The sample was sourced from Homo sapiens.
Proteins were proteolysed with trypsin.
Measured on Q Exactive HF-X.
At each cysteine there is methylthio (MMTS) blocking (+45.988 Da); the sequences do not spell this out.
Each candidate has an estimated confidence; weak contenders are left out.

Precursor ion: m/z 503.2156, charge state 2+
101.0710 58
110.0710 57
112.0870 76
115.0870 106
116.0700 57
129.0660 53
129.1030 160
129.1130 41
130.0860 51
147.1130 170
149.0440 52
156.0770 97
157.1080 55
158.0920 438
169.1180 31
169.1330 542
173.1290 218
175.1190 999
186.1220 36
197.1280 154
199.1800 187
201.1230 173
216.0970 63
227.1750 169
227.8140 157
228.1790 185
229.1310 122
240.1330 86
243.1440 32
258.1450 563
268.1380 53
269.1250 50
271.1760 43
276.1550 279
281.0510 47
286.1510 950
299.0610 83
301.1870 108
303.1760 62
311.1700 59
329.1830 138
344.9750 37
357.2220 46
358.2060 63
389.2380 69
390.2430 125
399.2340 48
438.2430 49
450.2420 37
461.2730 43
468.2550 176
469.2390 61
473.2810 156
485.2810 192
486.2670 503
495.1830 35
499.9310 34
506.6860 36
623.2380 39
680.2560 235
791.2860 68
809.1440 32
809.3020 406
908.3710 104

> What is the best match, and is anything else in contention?
PVEGGACNGR (very strong)

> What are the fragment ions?
- y1, 175.12
- a2, 169.13
- y1-NH3, 158.09
- y8, 809.30
- y7, 680.26
- b2, 197.13
- y9, 908.37
- imm(R-NH3), 112.09
- y8-H2O, 791.29
- y1-H2O, 157.11
- imm(R), 129.11
- y6, 623.24
- y4, 495.18

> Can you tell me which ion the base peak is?
What appears at m/z 175.1190 is y1, namely the last residue (R), charge 1+.

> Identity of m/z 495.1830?
The peak at m/z 495.1830 belongs to y4, i.e. the last 4 residues (CNGR), charge 1+.

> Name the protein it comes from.
Xaa-Arg dipeptidase (PM20D2, Q8IYS1), residues 8 to 17.

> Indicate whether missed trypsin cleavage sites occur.
None present.